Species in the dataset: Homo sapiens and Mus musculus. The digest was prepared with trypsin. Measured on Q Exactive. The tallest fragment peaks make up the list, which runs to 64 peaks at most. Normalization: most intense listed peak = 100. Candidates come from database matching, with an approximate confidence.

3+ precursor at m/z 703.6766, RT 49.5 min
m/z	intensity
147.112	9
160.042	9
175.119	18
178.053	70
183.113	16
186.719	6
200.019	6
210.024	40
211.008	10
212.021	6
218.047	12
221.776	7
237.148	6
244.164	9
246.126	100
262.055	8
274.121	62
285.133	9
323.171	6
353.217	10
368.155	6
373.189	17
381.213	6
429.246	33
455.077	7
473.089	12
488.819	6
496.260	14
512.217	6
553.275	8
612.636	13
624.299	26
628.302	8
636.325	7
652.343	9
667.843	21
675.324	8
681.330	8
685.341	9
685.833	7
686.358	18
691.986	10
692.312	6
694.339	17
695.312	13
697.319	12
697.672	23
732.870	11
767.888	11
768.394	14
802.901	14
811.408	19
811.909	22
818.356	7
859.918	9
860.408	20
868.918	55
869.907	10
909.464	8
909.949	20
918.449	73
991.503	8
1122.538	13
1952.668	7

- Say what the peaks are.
  147.112 → y1
244.164 → y2
429.246 → y5
991.503 → y10
496.260 → y10^2
553.275 → y11^2
667.843 → y13^2
767.888 → y15^2
811.408 → y16^2
868.918 → y17^2
918.449 → y18^2
612.636 → y18^3
274.121 → b2
373.189 → b3
802.901 → y16-NH3^2
859.918 → y17-H2O^2
909.949 → y18-NH3^2
860.408 → b16-H2O^2
246.126 → a2
697.672 → parent-H2O^3
768.394 → y15^2 13C
811.909 → y16^2 13C

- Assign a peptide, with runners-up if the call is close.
  C(+57.02)LVDSAETKNHRPGN(+0.98)GAGPK [95%]